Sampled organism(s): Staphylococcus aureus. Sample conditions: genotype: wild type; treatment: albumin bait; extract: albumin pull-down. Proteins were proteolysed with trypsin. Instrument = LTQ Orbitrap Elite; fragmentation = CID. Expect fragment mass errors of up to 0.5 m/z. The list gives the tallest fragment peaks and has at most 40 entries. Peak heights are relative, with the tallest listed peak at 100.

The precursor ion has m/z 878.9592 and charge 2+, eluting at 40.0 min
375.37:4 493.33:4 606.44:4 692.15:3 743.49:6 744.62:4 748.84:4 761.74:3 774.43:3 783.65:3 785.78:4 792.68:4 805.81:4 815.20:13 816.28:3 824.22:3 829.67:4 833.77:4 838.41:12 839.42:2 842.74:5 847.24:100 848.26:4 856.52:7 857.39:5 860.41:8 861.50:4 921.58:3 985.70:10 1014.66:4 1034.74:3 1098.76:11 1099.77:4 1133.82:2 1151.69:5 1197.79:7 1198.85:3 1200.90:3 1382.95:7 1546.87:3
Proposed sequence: M[Oxidation]NIGQVLELHLGM[Oxidation]AAK (confidence 0.99)
PTMs: oxidation on M1 and oxidation on M13
Theoretical neutral mass: 1755.9012 Da
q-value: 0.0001
Organism: Staphylococcus aureus
Order not shown by the fragments: M1-I3, G4-Q5, G12-K16
Assigned peaks:
375.37  b3
493.33  y5
606.44  y6
692.15  y13++
743.49  y7
856.52  y8
985.70  y9
1014.66  b9
1098.76  y10
1099.77  y10 isotope
1133.82  b10-H2O
1151.69  b10
1197.79  y11
1198.85  y11 isotope
1382.95  y13